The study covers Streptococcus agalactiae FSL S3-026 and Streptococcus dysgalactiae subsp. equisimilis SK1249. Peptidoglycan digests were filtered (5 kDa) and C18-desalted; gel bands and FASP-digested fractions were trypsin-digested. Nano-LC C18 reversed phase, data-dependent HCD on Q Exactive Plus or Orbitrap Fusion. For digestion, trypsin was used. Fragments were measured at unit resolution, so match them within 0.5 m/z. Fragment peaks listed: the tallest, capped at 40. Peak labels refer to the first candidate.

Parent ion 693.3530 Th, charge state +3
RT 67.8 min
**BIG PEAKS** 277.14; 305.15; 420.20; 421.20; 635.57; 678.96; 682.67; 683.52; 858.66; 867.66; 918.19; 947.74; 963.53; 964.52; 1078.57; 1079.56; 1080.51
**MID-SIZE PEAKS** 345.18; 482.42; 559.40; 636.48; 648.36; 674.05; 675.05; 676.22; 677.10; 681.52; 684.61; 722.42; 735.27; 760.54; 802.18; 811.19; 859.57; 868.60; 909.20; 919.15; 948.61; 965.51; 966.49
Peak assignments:
- 345.18: y3
- 559.40: y5
- 678.96: b12 2+
- 722.42: y6
- 760.54: b13 2+
- 811.19: b14 2+
- 858.66: b15-H2O 2+
- 867.66: b15 2+
- 918.19: b16 2+
- 947.74: y16 2+
Interpretation: AINSLLHDFTDEYTITPK, 90%
Modifications: none
Molecular formula: C94H144N22O31
Calculated mass: 2077.0368 Da
Order not fixed by the main ion series: A1-I2, N3-E12, P17-K18